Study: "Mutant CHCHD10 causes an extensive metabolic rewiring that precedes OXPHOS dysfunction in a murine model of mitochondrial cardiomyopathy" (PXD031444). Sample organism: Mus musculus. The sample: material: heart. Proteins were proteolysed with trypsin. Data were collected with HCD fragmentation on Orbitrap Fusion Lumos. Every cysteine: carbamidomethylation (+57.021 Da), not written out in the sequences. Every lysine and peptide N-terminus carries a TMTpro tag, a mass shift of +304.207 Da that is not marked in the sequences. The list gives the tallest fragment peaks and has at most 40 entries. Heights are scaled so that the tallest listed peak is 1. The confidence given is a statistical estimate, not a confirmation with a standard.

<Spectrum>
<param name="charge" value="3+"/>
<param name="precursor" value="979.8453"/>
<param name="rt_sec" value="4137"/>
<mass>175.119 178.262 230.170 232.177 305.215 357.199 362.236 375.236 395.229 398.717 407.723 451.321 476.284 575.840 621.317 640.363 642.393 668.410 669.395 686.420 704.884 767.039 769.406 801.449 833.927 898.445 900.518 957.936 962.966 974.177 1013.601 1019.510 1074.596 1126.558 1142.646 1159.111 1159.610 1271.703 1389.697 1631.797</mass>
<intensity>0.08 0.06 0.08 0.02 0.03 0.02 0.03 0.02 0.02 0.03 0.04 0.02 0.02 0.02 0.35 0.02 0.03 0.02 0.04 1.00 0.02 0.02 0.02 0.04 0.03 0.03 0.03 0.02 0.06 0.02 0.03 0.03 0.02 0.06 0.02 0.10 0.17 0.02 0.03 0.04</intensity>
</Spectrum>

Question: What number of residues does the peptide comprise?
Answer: Its length is 21 residues.

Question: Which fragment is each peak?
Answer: {"175.119": "y(1)", "375.236": "y(3)", "476.284": "y(4)", "686.420": "y(6)", "801.449": "y(7)", "900.518": "y(8)", "1013.601": "y(9)", "1142.646": "y(10)", "1159.111": "y(17)++", "362.236": "b(1)", "621.317": "b(4)", "575.840": "b(6)++", "640.363": "b(7)++", "704.884": "b(8)++", "769.406": "b(9)++", "833.927": "b(10)++", "898.445": "b(11)++", "962.966": "b(12)++", "1019.510": "b(13)++", "1126.558": "b(15)++", "668.410": "y(6)-H2O", "669.395": "y(6)-NH3", "974.177": "parent-NH3+++", "305.215": "tag ion", "1159.610": "y(17)++ isotope"}

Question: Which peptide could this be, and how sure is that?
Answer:
1. GSGDPKEEEEEELVDPLTTVR - 99%